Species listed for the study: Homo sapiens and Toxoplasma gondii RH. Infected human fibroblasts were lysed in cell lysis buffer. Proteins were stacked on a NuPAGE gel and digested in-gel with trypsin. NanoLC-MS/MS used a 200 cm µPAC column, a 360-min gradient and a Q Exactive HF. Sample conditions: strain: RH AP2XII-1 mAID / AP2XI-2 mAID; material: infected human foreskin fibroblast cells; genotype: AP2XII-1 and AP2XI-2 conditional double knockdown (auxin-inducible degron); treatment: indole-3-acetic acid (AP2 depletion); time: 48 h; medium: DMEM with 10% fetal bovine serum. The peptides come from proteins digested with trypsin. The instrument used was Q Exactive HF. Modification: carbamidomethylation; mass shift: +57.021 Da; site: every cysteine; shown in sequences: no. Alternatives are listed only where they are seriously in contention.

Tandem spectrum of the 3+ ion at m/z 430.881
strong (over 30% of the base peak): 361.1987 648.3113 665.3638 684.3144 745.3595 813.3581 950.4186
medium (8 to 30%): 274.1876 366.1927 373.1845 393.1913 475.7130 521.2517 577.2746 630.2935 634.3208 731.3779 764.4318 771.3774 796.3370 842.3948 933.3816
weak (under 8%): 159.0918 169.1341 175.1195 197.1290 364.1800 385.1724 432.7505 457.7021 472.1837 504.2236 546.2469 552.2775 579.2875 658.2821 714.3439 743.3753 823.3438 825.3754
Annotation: y1 +R (175.1195); y3 +SM (393.1913); y4 +Q (521.2517); y5 +Y (684.3144); y6 +E (813.3581); y7 +H (950.4186); y7^2 (475.7130); y4-NH3 (504.2236); y6-NH3 (796.3370)
First choice: LNLHEYQSMR
Confidence in the match: confident, 99%
PTMs: none | Elemental formula: C55H87N17O17S | Calculated mass: 1289.6187 Da | Intensity explained: 38% | Cleavages seen: 6 of 9 | Species: Toxoplasma gondii | Termini: one end was not made by the enzyme | Residues the ladder does not order: L1-L3, S8-M9